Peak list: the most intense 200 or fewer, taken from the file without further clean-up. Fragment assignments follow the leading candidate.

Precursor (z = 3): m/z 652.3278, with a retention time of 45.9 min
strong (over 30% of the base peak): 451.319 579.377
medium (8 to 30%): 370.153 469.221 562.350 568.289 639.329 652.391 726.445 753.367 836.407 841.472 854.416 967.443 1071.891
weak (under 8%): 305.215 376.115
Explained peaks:
ion	m/z
intact tag	305.215
b3	370.153
internal MED	376.115
y1	451.319
b4	469.221
y2-17	562.350
b5	568.289
y2	579.377
b6	639.329
y3	726.445
b7	753.367
b8-18	836.407
y4	841.472
b8	854.416
b9-18	967.443
Candidate peptides:
- THMVVANTMEDFQK(tmtpro) | 0.99
Modified residues: a TMTpro tag on K14 | Theoretical neutral mass: 1953.9613 Da | Mass error: +0.1 ppm | Backbone bonds with an ion: 10 of 13 | From protein: Bifunctional glutamate/proline--tRNA ligase (EPRS1, P07814) | Order taken from the database: T1-M3, M9-E10

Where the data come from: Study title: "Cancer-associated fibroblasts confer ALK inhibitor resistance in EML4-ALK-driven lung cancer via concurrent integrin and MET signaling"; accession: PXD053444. The origin of the sample is Homo sapiens. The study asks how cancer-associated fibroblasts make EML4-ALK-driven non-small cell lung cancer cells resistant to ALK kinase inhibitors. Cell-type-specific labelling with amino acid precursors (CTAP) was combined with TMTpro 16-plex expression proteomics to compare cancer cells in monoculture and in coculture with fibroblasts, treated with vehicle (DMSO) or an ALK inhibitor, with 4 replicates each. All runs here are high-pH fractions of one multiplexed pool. Protease: trypsin. The measurements were made on Q Exactive.